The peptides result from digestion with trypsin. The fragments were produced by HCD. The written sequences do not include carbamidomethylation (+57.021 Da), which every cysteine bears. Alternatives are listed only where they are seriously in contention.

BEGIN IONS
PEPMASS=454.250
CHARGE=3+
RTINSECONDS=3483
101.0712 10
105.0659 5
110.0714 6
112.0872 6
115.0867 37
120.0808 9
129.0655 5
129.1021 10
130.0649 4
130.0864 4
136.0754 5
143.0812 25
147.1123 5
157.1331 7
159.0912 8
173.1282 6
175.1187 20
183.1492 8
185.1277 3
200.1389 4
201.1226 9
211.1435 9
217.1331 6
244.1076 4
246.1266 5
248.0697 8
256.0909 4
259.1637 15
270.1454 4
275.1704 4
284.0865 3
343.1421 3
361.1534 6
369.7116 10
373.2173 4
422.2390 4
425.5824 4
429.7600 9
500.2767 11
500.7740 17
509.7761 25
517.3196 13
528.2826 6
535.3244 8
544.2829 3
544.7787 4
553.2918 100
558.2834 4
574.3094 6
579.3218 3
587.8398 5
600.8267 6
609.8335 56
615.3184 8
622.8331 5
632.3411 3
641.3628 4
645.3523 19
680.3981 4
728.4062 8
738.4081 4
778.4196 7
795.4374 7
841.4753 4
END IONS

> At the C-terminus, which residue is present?
R, that is, arginine.

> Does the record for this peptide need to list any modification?
Nope.

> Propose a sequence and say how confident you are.
AALSCLLDSVRR, probability 0.99

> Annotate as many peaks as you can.
y1 175.1187, y4 517.3196, y4^2 259.1637, y5 632.3411, y6^2 373.2173, y7^2 429.7600, y8^2 509.7761, y9^2 553.2918, y10^2 609.8335, y11^2 645.3523, b2 143.0812, y5-NH3 615.3184, y6-NH3 728.4062, y8-H2O^2 500.7740, y9-H2O^2 544.2829, y9-NH3^2 544.7787, y10-H2O^2 600.8267, a2 115.0867, internal-AL-CO 157.1331, internal-LS-CO 173.1282, internal-AL 185.1277, internal-LS 201.1226, internal-SC 248.0697, internal-LSC-H2O 343.1421, internal-LSC 361.1534, immonium R-NH3 112.0872

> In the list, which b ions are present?
b2.

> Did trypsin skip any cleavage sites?
Count: 1. Location: after R11.